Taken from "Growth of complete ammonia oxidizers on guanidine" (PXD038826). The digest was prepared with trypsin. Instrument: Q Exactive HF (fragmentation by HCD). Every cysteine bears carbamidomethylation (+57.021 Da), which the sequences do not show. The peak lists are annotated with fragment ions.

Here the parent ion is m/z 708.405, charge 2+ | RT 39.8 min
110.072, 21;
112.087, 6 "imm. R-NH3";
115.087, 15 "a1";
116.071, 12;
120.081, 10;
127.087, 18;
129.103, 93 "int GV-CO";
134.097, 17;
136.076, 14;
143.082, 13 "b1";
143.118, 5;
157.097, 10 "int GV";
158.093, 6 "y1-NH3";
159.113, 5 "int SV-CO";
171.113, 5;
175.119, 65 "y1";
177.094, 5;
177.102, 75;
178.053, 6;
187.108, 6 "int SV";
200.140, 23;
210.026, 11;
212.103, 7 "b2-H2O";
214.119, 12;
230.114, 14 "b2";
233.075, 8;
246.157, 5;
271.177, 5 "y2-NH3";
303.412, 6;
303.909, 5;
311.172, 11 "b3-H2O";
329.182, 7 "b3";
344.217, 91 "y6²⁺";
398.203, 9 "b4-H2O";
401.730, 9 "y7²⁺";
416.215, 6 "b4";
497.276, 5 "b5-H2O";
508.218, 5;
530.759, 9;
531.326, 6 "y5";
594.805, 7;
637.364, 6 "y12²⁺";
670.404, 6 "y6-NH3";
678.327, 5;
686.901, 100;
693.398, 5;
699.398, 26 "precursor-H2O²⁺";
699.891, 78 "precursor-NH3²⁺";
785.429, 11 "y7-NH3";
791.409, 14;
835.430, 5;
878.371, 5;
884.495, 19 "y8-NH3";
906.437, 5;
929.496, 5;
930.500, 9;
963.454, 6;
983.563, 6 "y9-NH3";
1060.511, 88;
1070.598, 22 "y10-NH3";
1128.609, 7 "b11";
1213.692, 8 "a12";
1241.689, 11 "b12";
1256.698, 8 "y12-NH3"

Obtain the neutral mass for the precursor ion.
1414.795 Da, which is the difference m/z − 1.00728 multiplied by 2.

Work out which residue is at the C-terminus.
Arginine, written R.

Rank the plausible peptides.
[Carbamyl]-VSVSVVDRSGVLR
Confidence in the match: 0.90

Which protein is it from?
Heme-binding protein (NITINOP_2709, A0A0S4KT87), residues 73 to 85.

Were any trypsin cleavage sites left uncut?
Number missed: 1, directly after R8.

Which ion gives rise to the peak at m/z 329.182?
m/z: 329.182 | Ion: b3 | Description: the first 3 residues (VSV), charge 1+